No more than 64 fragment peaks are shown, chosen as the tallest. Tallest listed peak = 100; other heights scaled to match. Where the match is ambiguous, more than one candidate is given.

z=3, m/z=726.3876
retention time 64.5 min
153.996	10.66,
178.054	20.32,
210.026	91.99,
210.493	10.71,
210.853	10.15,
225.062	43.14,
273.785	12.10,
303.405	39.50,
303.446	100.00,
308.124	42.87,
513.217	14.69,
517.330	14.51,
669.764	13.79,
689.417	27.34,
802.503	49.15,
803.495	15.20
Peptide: SGYLGPEAASSNQLLTAVTVAK (prob. 60%)
Measured neutral mass: 2176.141 Da
Ions assigned: b3 = 308.12 | y5 = 517.33 | y7 = 689.42 | y8 = 802.50

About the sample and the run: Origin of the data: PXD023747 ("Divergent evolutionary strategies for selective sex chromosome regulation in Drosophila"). The sample comes from Drosophila virilis. Experimental condition: treatment: FLAG-only control pull-down; extract: anti-FLAG affinity purification, on-bead tryptic digest. Protease for the digest: trypsin. Instrument: Q Exactive HF, HCD.